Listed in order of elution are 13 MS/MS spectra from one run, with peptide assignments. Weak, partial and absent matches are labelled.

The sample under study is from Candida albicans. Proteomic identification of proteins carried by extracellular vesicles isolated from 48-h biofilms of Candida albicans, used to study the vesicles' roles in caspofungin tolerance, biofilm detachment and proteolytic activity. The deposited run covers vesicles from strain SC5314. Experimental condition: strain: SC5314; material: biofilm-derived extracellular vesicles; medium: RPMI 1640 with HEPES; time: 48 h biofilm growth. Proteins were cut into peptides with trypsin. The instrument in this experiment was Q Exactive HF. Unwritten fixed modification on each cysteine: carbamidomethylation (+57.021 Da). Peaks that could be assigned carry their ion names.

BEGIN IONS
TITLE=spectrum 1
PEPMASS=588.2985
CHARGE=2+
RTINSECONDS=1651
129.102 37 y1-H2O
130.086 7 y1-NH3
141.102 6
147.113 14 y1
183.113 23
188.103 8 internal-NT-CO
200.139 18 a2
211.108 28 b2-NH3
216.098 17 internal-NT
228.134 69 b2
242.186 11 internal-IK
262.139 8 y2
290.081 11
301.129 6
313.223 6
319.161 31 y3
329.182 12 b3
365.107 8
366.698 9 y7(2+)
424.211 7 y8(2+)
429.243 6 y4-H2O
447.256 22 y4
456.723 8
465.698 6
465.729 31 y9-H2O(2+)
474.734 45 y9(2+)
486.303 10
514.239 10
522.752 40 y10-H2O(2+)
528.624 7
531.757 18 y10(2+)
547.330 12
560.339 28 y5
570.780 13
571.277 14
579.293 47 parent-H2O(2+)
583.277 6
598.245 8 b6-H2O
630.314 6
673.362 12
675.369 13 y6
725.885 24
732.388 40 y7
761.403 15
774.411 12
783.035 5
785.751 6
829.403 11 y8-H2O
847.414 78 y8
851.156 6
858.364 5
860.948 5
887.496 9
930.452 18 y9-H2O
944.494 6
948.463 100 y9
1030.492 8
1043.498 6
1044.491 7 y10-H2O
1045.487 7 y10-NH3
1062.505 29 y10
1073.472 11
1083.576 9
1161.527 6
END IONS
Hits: {"LNTN(+0.98)GDIKGDK": 0.99}
Elemental formula: C48H82N14O20
Calculated mass: 1174.5830 Da
Intensity explained: 73%
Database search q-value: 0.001
Source protein: Ecm33p (ECM33, A0A1D8PCY4)
Protein positions: 342-352
Stretches of unproven order: none

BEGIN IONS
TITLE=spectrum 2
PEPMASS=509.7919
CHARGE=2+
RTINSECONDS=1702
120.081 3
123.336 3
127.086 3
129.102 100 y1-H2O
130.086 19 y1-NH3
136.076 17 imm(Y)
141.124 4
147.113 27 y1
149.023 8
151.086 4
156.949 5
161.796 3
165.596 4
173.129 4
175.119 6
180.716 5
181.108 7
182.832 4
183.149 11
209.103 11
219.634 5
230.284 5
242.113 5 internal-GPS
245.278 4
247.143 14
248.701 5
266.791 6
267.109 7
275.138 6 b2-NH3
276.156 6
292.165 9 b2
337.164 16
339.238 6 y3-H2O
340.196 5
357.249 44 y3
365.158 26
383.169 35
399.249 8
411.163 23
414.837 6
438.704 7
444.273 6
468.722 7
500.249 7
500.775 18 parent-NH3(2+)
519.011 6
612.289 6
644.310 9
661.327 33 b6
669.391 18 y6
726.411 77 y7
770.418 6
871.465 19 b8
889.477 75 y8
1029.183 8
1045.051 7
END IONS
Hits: {"KYGPSQPLK picked at isotope +1": 0.99}
Elemental formula: C47H76N12O13
Calculated mass: 1016.5655 Da
Intensity explained: 59%
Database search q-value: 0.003
Source protein: Adenosylhomocysteinase (SAH1, P83783)
Protein positions: 40-48
Stretches of unproven order: P4-Q6, P7-L8

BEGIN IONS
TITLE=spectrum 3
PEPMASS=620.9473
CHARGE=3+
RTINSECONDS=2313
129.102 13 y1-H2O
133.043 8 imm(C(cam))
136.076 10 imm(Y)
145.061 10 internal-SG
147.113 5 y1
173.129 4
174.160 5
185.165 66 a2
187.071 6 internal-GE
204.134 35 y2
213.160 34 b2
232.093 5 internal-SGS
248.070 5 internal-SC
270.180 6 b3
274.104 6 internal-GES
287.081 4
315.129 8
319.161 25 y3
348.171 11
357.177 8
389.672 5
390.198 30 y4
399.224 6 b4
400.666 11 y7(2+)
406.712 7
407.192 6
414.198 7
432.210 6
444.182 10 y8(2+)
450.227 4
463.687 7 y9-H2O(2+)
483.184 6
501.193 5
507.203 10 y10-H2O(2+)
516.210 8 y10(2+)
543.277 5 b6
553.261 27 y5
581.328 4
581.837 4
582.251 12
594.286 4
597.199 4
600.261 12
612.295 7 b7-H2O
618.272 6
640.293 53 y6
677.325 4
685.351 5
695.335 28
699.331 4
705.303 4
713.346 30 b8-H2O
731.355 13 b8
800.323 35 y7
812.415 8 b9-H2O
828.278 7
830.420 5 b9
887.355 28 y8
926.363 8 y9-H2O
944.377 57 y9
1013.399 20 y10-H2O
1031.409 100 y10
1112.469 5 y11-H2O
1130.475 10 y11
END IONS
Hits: {"IVGESGSTVSGSCSYAN(+0.98)GK": 0.99}
Elemental formula: C75H121N21O32S
Calculated mass: 1859.8207 Da
Intensity explained: 80%
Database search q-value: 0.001
Source protein: Secreted beta-glucosidase SUN41 (SUN41, Q59NP5)
Protein positions: 376-394
Stretches of unproven order: I1-V2, S5-G6, S7-T8

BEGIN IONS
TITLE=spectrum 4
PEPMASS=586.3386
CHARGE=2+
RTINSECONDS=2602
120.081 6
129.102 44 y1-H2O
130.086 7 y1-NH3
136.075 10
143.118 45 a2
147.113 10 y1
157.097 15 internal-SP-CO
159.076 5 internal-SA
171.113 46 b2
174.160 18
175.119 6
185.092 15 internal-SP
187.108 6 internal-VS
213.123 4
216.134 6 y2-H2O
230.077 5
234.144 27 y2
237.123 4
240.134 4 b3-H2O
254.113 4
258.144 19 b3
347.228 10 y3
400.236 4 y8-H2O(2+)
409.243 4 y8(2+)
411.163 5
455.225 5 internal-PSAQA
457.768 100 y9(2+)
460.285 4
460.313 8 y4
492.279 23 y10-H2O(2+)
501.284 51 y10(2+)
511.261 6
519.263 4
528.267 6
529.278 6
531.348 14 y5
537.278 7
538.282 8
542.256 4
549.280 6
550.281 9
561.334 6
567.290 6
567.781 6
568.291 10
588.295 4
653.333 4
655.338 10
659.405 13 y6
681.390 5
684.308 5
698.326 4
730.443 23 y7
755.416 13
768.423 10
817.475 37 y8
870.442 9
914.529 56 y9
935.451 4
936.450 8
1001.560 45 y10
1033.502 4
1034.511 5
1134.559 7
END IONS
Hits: {"AVSPSAQALISK": 0.99}
Elemental formula: C51H90N14O17
Calculated mass: 1170.6608 Da
Intensity explained: 72%
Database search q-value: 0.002
Stretches of unproven order: A1-V2

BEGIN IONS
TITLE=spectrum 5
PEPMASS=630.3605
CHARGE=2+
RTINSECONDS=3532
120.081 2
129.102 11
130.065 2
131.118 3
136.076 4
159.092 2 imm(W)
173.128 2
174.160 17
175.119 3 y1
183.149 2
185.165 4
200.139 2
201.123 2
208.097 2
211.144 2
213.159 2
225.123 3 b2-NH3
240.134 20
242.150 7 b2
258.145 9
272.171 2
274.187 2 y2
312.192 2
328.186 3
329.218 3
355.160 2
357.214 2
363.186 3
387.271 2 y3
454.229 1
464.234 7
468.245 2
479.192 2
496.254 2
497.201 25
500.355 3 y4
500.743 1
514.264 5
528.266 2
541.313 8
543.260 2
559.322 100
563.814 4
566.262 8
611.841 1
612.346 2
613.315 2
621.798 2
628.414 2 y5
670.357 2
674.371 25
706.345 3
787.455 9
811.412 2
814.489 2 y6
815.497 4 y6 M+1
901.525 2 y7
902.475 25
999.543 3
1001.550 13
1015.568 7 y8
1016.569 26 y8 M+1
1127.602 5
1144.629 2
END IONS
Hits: {"IQNSWQLLVR picked at isotope +3": 0.65, "IQN(+0.98)SWQLLVR picked at isotope +2": 0.20}
Either deamidation, or the instrument picked a heavier isotope.

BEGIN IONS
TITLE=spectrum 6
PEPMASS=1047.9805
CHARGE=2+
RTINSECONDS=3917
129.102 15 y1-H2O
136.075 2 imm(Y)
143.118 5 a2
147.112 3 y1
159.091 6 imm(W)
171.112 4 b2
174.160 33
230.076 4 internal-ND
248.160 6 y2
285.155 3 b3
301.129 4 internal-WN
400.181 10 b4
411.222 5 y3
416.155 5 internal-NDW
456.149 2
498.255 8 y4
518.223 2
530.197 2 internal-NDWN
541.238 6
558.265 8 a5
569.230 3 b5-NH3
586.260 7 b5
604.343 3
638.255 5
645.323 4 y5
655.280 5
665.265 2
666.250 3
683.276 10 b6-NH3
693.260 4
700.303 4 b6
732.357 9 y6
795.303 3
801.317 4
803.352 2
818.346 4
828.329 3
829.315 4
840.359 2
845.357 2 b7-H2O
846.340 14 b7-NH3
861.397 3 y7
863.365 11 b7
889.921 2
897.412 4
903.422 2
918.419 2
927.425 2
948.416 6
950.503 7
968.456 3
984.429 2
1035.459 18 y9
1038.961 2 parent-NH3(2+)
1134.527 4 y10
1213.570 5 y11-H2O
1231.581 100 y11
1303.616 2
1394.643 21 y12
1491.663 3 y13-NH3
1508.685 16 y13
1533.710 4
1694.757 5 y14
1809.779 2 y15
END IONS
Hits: {"GLNDWNYPVSSESFSYTK picked at isotope +1": 0.99}
Elemental formula: C95H132N22O32
Calculated mass: 2092.9378 Da
Intensity explained: 73%
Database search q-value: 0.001
Stretches of unproven order: G1-L2

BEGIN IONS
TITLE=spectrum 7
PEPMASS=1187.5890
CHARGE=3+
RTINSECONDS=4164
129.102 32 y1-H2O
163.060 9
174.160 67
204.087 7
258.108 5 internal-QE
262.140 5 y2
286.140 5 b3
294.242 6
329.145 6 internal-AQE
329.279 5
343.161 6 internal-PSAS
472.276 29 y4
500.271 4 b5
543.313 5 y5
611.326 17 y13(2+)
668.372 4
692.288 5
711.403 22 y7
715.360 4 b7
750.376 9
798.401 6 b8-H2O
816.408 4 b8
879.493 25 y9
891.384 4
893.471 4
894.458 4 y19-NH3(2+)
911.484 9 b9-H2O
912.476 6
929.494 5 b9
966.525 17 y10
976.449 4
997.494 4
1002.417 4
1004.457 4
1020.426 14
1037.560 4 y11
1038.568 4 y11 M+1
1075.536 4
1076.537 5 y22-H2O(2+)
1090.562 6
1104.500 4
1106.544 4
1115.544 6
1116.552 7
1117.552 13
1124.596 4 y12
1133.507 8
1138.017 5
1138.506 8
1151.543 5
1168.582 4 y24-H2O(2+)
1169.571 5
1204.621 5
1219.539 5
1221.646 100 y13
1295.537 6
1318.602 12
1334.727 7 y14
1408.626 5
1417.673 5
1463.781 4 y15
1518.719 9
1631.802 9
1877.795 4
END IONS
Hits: {"GIDLTNTTLSSTPSYSDAAAQEIPSASPAPAAPIDK picked at isotope +3": 0.85}
Elemental formula: C153H245N39O58
Calculated mass: 3556.7421 Da
Intensity explained: 54%
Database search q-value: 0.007
Source protein: Inorganic pyrophosphatase (IPP1, P83777)
Protein positions: 241-276
Stretches of unproven order: G1-D3, L4-T5, N6-T7, S10-Q21, P28-A29, P30-A31, P33-I34, D35-K36

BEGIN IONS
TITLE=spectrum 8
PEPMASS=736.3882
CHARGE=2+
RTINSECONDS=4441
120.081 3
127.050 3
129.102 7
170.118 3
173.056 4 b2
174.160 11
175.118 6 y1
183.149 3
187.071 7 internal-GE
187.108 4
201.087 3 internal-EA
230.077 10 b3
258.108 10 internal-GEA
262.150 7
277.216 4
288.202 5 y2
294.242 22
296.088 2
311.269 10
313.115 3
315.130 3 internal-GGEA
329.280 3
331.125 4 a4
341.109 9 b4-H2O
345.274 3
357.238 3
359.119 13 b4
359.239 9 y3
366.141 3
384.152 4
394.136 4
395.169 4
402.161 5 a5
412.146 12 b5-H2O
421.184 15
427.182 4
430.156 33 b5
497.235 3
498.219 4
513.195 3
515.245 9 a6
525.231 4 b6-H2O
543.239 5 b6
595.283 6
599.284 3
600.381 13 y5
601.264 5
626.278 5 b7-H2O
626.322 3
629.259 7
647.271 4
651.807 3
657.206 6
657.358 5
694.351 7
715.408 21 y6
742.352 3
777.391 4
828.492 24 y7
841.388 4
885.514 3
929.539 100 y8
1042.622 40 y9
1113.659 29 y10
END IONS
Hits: {"N(+0.98)GGEAITLDQLALR": 0.99}
Elemental formula: C62H106N18O23
Calculated mass: 1470.7678 Da
Intensity explained: 66%
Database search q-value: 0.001
Source protein: Large ribosomal subunit protein eL18 (RPL18, A0A1D8PK43)
Protein positions: 117-130
Stretches of unproven order: N1-G2, Q10-L11

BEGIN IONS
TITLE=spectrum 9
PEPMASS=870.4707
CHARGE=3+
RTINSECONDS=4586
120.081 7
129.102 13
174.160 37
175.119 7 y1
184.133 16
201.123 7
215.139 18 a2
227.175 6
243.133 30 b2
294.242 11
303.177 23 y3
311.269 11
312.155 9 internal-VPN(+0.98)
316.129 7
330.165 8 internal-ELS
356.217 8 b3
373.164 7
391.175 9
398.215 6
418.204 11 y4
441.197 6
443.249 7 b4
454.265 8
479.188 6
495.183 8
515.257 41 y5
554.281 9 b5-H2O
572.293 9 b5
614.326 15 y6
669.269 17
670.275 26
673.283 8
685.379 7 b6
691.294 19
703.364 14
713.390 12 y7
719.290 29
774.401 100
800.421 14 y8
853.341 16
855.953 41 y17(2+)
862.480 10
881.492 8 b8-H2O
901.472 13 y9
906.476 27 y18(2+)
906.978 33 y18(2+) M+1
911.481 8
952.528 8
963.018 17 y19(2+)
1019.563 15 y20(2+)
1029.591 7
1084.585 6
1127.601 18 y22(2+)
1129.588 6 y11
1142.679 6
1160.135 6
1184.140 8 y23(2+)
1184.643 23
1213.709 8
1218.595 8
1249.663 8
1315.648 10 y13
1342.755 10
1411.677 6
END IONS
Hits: {"IELSELLTPGLKGELDTSVVPN(+0.98)GAR": 0.99}
Elemental formula: C114H193N29O40
Calculated mass: 2608.3960 Da
Intensity explained: 45%
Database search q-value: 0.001
Source protein: Mitochondrial outer membrane protein porin (POR1, P83781)
Protein positions: 84-108
Stretches of unproven order: I1-E2, P9-K12, G13-E14, L15-D16, G23-A24

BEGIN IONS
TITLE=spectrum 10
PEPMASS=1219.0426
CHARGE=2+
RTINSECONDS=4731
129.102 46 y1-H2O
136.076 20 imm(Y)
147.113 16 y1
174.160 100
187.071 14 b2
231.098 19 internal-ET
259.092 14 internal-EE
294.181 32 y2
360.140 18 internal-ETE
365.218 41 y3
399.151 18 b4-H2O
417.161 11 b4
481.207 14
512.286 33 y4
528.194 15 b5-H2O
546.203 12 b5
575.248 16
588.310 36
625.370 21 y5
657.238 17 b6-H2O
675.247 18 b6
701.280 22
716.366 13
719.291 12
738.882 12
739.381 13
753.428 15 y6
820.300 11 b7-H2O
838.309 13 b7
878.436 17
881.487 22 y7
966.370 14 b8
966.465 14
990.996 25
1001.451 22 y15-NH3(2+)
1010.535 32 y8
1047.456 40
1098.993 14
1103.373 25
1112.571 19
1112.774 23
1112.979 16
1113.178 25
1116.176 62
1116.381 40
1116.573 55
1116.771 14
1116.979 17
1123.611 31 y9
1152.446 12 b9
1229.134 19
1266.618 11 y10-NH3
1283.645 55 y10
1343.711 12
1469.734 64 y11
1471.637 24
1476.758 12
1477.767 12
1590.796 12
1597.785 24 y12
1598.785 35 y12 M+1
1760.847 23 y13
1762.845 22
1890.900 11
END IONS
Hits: {"GETEEEYQWCIEQQLFAFK picked at isotope +2": 0.90}
Elemental formula: C110H155N25O36S
Calculated mass: 2434.0787 Da
Intensity explained: 49%
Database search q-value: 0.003
Source protein: Adenosylhomocysteinase (SAH1, P83783)
Protein positions: 106-124
Stretches of unproven order: G1-E2, T3-E4

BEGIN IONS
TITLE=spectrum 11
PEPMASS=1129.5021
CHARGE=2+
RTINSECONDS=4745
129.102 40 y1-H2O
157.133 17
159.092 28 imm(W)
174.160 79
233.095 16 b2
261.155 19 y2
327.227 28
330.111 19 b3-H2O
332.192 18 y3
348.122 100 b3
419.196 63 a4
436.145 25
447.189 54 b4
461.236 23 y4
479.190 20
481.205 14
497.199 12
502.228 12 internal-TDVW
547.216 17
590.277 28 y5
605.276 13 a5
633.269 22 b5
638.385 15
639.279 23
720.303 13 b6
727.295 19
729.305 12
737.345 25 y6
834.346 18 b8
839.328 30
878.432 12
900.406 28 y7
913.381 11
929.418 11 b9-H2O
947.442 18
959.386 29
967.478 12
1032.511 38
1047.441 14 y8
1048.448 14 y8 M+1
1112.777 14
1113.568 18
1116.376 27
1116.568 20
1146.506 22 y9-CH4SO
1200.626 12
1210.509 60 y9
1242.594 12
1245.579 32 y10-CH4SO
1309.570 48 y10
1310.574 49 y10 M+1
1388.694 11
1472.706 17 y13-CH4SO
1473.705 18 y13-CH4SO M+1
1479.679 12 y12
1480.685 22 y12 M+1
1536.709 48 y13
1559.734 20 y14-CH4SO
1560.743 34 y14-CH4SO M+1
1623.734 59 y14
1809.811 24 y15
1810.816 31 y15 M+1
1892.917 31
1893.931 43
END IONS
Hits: {"MTDVWSGGIVYM(+15.99)YFEEANK picked at isotope +2": 0.99}
Elemental formula: C102H146N22O32S2
Calculated mass: 2254.9915 Da
Intensity explained: 63%
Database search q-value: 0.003
Source protein: pH-responsive protein 1 (PHR1, P43076)
Protein positions: 292-310
Stretches of unproven order: M1-T2, N18-K19

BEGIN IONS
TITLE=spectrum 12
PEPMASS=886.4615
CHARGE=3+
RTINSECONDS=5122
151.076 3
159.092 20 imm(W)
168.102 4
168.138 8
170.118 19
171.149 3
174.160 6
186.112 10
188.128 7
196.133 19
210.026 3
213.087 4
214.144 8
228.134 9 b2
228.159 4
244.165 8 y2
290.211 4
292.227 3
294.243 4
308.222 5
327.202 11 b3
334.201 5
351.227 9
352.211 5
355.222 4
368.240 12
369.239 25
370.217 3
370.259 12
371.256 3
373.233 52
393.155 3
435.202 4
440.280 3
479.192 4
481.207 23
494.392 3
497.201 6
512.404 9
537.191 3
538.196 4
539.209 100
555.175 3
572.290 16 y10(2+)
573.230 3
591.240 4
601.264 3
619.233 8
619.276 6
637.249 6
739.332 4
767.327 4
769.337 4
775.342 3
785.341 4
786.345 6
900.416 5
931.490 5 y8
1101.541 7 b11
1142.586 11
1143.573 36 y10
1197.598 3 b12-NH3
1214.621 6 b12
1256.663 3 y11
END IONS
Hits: {"LNVIVDTGSSDLWIPDSN(+0.98)VICIPK picked at isotope +1": 0.55}

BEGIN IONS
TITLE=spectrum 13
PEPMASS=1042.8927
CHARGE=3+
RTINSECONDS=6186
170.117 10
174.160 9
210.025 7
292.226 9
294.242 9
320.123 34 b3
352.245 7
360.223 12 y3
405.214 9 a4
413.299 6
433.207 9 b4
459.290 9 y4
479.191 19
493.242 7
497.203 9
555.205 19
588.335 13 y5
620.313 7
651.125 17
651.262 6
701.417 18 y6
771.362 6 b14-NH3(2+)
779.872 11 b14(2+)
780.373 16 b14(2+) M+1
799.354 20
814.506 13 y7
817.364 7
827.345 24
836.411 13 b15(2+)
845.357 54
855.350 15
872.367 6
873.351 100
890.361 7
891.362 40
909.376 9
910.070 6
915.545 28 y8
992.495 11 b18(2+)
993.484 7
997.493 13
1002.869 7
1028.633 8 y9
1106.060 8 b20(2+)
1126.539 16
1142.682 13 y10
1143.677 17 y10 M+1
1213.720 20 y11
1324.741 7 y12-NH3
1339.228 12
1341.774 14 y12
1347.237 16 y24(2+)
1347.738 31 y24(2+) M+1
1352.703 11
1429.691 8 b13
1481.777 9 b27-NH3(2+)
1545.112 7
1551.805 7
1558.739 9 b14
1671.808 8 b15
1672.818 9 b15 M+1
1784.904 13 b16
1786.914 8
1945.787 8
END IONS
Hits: {"GFDIPDTVDRDVVELLQANLTILEVNVK picked at isotope +1": 0.99}
Elemental formula: C139H229N35O46
Calculated mass: 3124.6656 Da
Intensity explained: 43%
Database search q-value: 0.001
Stretches of unproven order: G1-D3, P5-V13, N26-K28